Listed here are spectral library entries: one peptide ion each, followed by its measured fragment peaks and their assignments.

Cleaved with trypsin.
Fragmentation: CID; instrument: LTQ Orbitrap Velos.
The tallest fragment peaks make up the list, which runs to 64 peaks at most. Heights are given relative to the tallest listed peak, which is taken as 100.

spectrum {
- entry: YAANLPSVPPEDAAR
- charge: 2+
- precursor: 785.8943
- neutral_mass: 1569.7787
Peak m/z | Abund | ion
340.186 | 1 | 
370.207 | 3 | int(AANL)
375.166 | 2 | 
375.235 | 1 | 
387.270 | 4 | 
417.211 | 2 | 
420.187 | 3 | b4
439.253 | 1 | 
445.206 | 4 | 
462.232 | 2 | y9-18^2+
488.249 | 13 | 
505.275 | 7 | a5
510.289 | 2 | 
515.262 | 2 | b5-18
516.244 | 23 | b5-17
519.763 | 2 | y10^2+
520.264 | 2 | y10^2+ 13C
533.270 | 31 | b5
547.282 | 3 | 
555.353 | 2 | 
596.339 | 4 | 
609.357 | 2 | 
613.356 | 1 | 
633.331 | 1 | y12^2+
657.429 | 3 | 
658.310 | 3 | y6
668.843 | 4 | y13^2+
676.330 | 1 | 
677.331 | 2 | 
686.329 | 1 | 
692.795 | 2 | 
717.349 | 2 | b7
728.383 | 2 | 
747.323 | 1 | 
752.298 | 2 | 
752.400 | 1 | 
752.789 | 1 | 
753.400 | 2 | 
755.366 | 100 | y7
761.314 | 5 | 
761.816 | 6 | 
765.300 | 2 | 
765.813 | 3 | 
766.453 | 5 | 
767.470 | 2 | 
768.464 | 6 | 
769.321 | 1 | 
770.447 | 1 | 
771.417 | 1 | 
774.320 | 9 | 
775.309 | 2 | 
798.413 | 6 | b8-18
799.398 | 25 | b8-17
816.422 | 32 | b8
823.388 | 2 | 
854.441 | 2 | y8
941.477 | 2 | y9
986.455 | 2 | 
1038.521 | 93 | y10
1080.508 | 2 | 
1114.518 | 2 | 
1117.529 | 1 | 
1151.610 | 4 | y11
1228.481 | 3 | 
}
Estimated probability: 99%

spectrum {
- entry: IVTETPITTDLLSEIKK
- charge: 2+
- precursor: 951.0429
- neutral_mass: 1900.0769
Peak m/z | Abund | ion
314.133 | 4 | 
413.202 | 5 | 
508.278 | 5 | 
516.299 | 4 | a5
525.290 | 5 | 
526.286 | 12 | b5-18
544.297 | 10 | b5
604.364 | 10 | y5
679.401 | 10 | y12^2+
679.898 | 12 | y12^2+ 13C
697.309 | 4 | 
715.315 | 4 | 
717.451 | 4 | y6
729.923 | 15 | y13^2+
733.885 | 11 | 
734.378 | 28 | 
735.435 | 19 | 
736.429 | 13 | b7-18
742.913 | 4 | 
754.430 | 5 | b7
794.446 | 7 | y14^2+
794.934 | 4 | 
814.386 | 5 | 
830.532 | 15 | y7
835.966 | 14 | y15-18^2+
844.968 | 47 | y15^2+
848.509 | 6 | 
855.958 | 12 | 
881.108 | 4 | 
881.442 | 9 | 
881.770 | 5 | 
911.005 | 4 | 
919.453 | 4 | 
929.040 | 4 | 
929.531 | 5 | 
933.033 | 7 | 
933.549 | 9 | 
1021.536 | 15 | 
1022.029 | 25 | 
1046.613 | 8 | y9
1050.448 | 8 | 
1052.449 | 7 | 
1071.067 | 16 | 
1071.559 | 30 | b10
1106.588 | 15 | 
1107.082 | 32 | 
1112.512 | 7 | 
1116.622 | 4 | 
1147.659 | 16 | y10
1163.516 | 9 | 
1164.534 | 4 | 
1171.108 | 8 | 
1183.496 | 5 | 
1199.125 | 12 | 
1199.621 | 26 | 
1264.141 | 12 | 
1313.134 | 4 | 
1321.155 | 22 | 
1321.653 | 48 | 
1339.786 | 5 | y12-18
1357.790 | 100 | y12
1458.834 | 18 | y13
1468.721 | 4 | 
1689.917 | 4 | 
}
Estimated probability: 99%